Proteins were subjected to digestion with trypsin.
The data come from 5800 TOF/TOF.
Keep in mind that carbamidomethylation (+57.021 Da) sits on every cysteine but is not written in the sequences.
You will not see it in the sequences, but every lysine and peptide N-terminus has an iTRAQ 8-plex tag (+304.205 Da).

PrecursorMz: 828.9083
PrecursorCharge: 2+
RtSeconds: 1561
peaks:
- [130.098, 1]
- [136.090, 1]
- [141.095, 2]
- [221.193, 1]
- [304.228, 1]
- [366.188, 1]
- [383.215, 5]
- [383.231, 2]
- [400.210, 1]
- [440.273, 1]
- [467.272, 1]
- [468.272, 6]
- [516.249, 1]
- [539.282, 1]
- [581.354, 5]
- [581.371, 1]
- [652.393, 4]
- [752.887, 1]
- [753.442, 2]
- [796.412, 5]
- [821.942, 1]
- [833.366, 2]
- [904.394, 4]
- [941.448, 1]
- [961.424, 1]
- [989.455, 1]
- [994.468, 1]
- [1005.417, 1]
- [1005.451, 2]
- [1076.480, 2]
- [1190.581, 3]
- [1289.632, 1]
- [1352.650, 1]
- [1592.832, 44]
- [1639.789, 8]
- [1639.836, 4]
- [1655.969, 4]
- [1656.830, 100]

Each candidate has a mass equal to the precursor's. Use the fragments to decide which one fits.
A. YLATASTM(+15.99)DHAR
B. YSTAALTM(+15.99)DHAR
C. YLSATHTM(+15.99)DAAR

Choice A, YLATASTM(+15.99)DHAR. Per candidate, the matched b and y ions number 9 for A, 2 for B and 4 for C.

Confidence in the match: 0.90
Assigned peaks: 383.215 (y3) | 833.366 (y7) | 904.394 (y8) | 1005.451 (y9) | 1076.480 (y10) | 468.272 (b1) | 581.354 (b2) | 652.393 (b3) | 753.442 (b4) | 366.188 (y3-NH3) | 941.448 (y9-CH4SO) | 440.273 (a1) | 1656.830 (prec)